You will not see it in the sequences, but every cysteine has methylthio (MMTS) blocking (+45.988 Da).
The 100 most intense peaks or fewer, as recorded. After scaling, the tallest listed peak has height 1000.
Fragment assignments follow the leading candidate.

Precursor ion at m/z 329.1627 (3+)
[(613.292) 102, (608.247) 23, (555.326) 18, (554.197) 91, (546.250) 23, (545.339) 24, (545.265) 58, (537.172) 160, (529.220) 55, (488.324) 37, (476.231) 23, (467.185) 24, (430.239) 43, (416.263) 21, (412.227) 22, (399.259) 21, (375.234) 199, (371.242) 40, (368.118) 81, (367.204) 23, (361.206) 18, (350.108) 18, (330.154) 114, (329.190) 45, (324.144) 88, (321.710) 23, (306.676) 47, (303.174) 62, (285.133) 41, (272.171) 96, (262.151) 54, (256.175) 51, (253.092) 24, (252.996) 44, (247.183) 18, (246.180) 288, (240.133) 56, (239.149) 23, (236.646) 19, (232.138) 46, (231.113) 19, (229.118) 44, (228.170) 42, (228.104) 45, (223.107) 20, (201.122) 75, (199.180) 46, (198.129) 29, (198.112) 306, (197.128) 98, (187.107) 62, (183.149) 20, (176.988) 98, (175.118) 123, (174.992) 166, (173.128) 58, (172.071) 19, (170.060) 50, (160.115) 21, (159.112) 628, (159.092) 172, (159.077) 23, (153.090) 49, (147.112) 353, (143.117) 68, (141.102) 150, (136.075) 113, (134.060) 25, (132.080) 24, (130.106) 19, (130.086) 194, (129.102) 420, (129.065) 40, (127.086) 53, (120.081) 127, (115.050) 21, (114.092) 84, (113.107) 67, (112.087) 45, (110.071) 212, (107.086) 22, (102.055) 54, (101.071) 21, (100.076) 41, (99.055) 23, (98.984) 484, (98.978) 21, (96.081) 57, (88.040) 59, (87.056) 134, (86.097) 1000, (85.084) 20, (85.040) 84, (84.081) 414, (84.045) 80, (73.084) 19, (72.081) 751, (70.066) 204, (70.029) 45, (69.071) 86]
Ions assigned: 147.112 = y1 +K; 246.180 = y2 +V; 361.206 = y3 +D; 476.231 = y4 +D; 613.292 = y5 +H; 187.107 = b2 +SV; 129.102 = y1-H2O; 130.086 = y1-NH3; 228.170 = y2-H2O; 159.112 = a2; 368.118 = int HDD; 467.185 = int HDDV; 554.197 = int WHDD; 72.081 = immonium V; 84.081 = immonium K-NH3; 88.040 = immonium D; 110.071 = immonium H; 159.092 = immonium W; 73.084 = immonium V 13C; 85.084 = immonium K-NH3 13C; 130.106 = y1-H2O 13C; 160.115 = a2 13C; 247.183 = y2 13C
Peptide call: SVWHDDVK (almost certain)
Elemental formula: C44H64N12O14
Precursor mass error: -0.2 ppm
Bonds covered: 6 of 7
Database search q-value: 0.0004
Protein: Saccharolysin (PRD1, P25375)
Residues: 413-420
Organism: Saccharomyces cerevisiae
Observed mass: 984.466 Da
Stretches of unproven order: S1-V2

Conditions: The biological source of the sample is Saccharomyces cerevisiae. Yeast grown in YPD to mid-log phase and lysed by cryogrinding with NEM. Lysate was native or urea-denatured, then pulled down with OtUBD or control resin and eluted with glycine pH 2.5. Proteins were MMTS-alkylated, trypsin-digested and analysed by LC-MS/MS on a Q Exactive. Recorded for this sample: material: whole cell lysate, affinity pulldown eluate; medium: YPD; time: mid-exponential phase. For digestion, trypsin was used. Measurements were performed with Q Exactive as the instrument.